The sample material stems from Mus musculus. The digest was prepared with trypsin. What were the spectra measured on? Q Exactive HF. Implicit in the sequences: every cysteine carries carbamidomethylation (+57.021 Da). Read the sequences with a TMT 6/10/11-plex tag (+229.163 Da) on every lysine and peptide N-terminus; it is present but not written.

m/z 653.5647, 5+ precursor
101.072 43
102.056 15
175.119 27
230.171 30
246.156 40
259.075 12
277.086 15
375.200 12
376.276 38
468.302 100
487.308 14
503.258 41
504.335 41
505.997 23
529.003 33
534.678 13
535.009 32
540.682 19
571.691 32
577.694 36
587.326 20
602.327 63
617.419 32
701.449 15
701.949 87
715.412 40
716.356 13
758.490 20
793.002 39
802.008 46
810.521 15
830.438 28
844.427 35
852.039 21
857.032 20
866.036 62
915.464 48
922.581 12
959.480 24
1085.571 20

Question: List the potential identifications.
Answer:
1. KKLETDISQIQGEM(ox)EDIVQEAR: 0.99

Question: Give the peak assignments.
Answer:
101.072 → Q immonium
102.056 → E immonium
175.119 → y1
230.171 → tag ion
246.156 → y2
259.075 → internal EM(ox)-H2O
277.086 → internal EM(ox)
375.200 → y3
468.302 → b6^3+
503.258 → y4
505.997 → b7^3+
535.009 → b8^3+
577.694 → b9^3+
602.327 → y5
701.949 → b6^2+
715.412 → y6
758.490 → b7^2+
793.002 → b8-H2O^2+
802.008 → b8^2+
830.438 → y7
857.032 → b9-H2O^2+
866.036 → b9^2+
922.581 → b10^2+
959.480 → y8
Likely co-fragmented peptide: IEDEQALGMQLQK (3+), giving y1 376.276, y2 504.335, b3 587.326, y3 617.419, b5 844.427, b6 915.464, b8 1085.571